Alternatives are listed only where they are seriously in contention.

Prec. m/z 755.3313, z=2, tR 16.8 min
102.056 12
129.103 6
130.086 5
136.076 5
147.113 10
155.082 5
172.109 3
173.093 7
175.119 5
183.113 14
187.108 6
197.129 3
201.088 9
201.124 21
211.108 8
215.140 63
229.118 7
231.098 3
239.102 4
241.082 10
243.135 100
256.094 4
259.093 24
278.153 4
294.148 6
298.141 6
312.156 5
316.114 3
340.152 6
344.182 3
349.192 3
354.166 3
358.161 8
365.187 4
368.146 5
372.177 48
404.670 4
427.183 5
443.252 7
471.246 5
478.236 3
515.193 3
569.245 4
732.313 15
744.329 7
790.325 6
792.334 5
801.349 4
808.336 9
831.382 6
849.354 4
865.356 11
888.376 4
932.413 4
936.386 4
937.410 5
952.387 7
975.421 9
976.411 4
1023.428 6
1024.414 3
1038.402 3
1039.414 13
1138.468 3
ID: IEEVSSGPGC(cam)EAM(ox)K
Assignment confidence: 0.90
Alternative assignments: IEEVSSGP(ox)GC(cam)EAMK, probability 0.10
Mods: carbamidomethylation on C10 and oxidation on M13; Chemical formula: C60H100N16O25S2; Precursor error: -0.4 ppm; Matched intensity: 75%; Cleavages seen: 9 of 13; From protein: Fibrinogen alpha chain (LOC106578169, A0A1S3N9Y0); Location: 385-398; Neutral mass: 1508.648 Da; Residues the ladder does not order: I1-E2, P8-E11
What each peak is (first sequence): 243.135 = b2; 215.140 = a2; 372.177 = b3; 259.093 = int. EE; 201.124 = int. EV-28; 1039.414 = y10; 102.056 = Imm-E; 865.356 = y8; 147.113 = y1; 241.082 = int. EE-18; 201.088 = int. EA; 975.421 = y10-64; 808.336 = y7; 358.161 = int. EEV; 211.108 = int. EV-18; 229.118 = int. EV; 173.093 = int. EA-28; 443.252 = a4; 952.387 = y9; 790.325 = y7-18; 340.152 = int. EEV-18; 129.103 = y1-18; 294.148 = y2; 187.108 = int. VS; 471.246 = b4; 130.086 = y1-17; 155.082 = int. GP; 365.187 = y3; 404.670 = y7^2; 515.193 = int. PGC(cam)EA; 354.166 = b3-18; 231.098 = int. EE-28; 344.182 = a3

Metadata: The biological source of the sample is Salmo salar. Experimental condition: material: blood serum. Proteolytic enzyme: trypsin. Spectra were acquired by HCD fragmentation; the instrument was Q Exactive.